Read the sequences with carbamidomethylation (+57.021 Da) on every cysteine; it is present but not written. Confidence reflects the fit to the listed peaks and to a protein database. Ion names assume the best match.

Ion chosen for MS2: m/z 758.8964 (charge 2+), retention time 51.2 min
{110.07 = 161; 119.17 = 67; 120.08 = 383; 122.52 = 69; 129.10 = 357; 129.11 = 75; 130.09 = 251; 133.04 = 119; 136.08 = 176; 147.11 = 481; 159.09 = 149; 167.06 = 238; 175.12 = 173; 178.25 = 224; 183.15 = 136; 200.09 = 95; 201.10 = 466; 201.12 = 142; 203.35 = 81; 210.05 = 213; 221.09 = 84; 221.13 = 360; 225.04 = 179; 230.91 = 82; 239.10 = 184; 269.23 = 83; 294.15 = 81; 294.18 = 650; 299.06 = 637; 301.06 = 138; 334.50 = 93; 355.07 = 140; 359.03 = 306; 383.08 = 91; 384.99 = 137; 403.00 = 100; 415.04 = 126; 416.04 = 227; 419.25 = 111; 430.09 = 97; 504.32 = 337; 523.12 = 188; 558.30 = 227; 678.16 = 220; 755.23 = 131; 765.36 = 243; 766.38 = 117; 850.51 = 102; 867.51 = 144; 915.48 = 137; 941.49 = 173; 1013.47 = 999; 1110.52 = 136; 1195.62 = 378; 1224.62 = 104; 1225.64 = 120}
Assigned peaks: y1 (147.11) | y2 (294.18) | y4 (504.32) | y7 (867.51) | b8 (1013.47) | b9 (1110.52) | y1-H2O (129.10) | y1-NH3 (130.09) | a2 (221.13) | F immonium (120.08) | C(cam) immonium (133.04)
ID: TFCQLILDPIFK plus a sodium ion in place of a proton (+21.982 Da), site not determined [35%] or none of these [65%]
Measured neutral mass: 1515.778 Da

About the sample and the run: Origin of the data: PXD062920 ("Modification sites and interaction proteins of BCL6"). Sample: Homo sapiens. Experimental condition: material: BCL6 immunocomplex gel band; extract: BCL6 immunoprecipitation, in-gel trypsin digest; treatment: bait: BCL6. Protease used: trypsin. These are HCD spectra acquired on Orbitrap Fusion Lumos.